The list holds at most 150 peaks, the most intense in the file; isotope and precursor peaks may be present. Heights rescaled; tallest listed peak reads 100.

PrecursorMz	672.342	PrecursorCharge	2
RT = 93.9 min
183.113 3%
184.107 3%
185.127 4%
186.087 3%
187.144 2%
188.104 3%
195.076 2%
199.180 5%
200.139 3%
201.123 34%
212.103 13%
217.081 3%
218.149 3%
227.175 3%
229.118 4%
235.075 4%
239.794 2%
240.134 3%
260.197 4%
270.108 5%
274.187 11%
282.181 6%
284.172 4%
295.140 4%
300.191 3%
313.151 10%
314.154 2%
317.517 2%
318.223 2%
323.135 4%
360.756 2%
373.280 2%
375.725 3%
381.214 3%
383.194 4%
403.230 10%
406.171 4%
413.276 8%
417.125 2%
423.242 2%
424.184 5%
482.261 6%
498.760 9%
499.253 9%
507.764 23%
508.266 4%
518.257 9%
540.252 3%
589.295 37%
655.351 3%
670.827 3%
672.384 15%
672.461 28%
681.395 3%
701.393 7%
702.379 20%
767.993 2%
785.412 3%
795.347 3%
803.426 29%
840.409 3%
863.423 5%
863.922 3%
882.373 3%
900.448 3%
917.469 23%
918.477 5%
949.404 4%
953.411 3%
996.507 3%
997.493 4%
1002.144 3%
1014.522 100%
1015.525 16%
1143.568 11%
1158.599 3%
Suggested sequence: SLEPNTLADEVR
Reliability: 0.99
Runners-up: none in contention
Modifications: none
Formula: C56H94N16O22
Monoisotopic mass: 1342.6729 Da
Backbone bonds with an ion: 9 of 11
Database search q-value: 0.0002
Protein match: Aconitate hydratase B (acn, Q8KEY9)
Organism: Chlorobaculum tepidum
Neutral mass: 1342.669 Da
Peptide ends: one end was not made by the enzyme
Stretches of unproven order: S1-L2, V11-R12
Ion assignments:
* 183.11 = b(2)-H2O
* 184.11 = internal PN-CO
* 185.13 = internal LA
* 201.12 = b(2)
* 212.10 = internal PN
* 229.12 = internal EV
* 274.19 = y(2)
* 295.14 = internal PNT-H2O
* 313.15 = internal PNT
* 314.15 = internal PNT isotope
* 403.23 = y(3)
* 498.76 = y(9)-H2O++
* 499.25 = y(9)-NH3++
* 507.76 = y(9)++
* 508.27 = y(9)++ isotope
* 518.26 = y(4)
* 589.30 = y(5)
* 702.38 = y(6)
* 785.41 = y(7)-H2O
* 803.43 = y(7)
* 900.45 = y(8)-NH3
* 917.47 = y(8)
* 918.48 = y(8) isotope
* 996.51 = y(9)-H2O
* 997.49 = y(9)-NH3
* 1014.52 = y(9)
* 1015.53 = y(9) isotope
* 1143.57 = y(10)

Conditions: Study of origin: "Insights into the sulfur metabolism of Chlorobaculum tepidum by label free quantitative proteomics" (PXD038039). The biological source of the sample is Chlorobaculum tepidum TLS. The sample: material: whole cell lysate; time: 40 hours post incubation. Protease: trypsin. Fragmentation method: HCD.